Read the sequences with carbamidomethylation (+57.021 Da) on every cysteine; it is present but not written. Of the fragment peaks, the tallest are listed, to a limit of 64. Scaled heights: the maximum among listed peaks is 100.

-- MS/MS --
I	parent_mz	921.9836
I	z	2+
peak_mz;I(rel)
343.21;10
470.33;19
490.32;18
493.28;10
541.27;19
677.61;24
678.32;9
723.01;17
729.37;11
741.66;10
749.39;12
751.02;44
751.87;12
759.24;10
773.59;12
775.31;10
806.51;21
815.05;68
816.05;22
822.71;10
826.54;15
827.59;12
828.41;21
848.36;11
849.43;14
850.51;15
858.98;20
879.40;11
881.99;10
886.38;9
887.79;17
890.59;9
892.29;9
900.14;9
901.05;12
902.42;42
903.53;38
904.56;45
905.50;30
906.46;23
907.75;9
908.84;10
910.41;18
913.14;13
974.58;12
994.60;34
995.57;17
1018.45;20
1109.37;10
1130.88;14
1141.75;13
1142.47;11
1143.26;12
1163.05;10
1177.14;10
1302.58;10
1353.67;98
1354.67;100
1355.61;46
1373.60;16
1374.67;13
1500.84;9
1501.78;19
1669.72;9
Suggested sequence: TIQFPFDAPPGMAPVVR (0.99)
Chemical formula: C86H131N21O22S
Theoretical neutral mass: 1841.9498 Da
Bonds covered: 8 of 16
Protein match: Methyltransferase type 11 domain-containing protein (KP509_15G068100, A0A8T2T4F8)
Residues: 224-240
Observed mass: 1841.953 Da
Identified fragments: 470.33: y4, 541.27: y5, 729.37: y7, 826.54: y8, 994.60: y10, 1353.67: y13, 677.61: y13++, 1500.84: y14, 751.02: y14++, 815.05: y15++, 343.21: b3, 490.32: b4, 849.43: b7, 1302.58: b12, 1373.60: b13, 902.42: b8-H2O, 913.14: precursor-H2O++, 995.57: y10 isotope, 1354.67: y13 isotope, 1374.67: b13 isotope

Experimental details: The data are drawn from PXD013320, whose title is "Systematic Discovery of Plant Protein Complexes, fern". The specimen is from Ceratopteris richardii. Experimental condition: run type: fraction series; material: frond extract; extract: native extract, size exclusion chromatography. The enzyme used for digestion was trypsin. Analysis was carried out on Orbitrap Fusion. Fragment tolerance: 0.5 m/z.